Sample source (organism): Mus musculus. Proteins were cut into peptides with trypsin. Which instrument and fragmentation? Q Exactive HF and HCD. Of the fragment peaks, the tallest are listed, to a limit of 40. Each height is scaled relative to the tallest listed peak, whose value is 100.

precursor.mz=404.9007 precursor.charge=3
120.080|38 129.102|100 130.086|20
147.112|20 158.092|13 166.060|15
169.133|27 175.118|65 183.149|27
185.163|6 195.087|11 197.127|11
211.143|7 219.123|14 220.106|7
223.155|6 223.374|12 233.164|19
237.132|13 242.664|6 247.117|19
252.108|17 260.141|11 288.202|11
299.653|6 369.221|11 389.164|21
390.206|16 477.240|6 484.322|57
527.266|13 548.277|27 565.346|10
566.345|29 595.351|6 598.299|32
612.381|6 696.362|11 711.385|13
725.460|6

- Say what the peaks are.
  - y1, 175.118
- y2, 288.202
- y4, 484.322
- y4++, 242.664
- y5, 612.381
- y6, 725.460
- b2, 237.132
- y1-NH3, 158.092
- y5-NH3, 595.351
- b2-H2O, 219.123
- internal-HGG, 252.108
- internal-HGGH, 389.164

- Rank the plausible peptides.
  VHGGHLQPVLR (0.99)

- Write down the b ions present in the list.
  b2.

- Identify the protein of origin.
  tRNA (34-2'-O)-methyltransferase regulator WDR6 (Wdr6, Q99ME2), residues 596 to 606.

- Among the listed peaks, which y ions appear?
  y1, y2, y4, y5 and y6.

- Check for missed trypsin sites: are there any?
  No.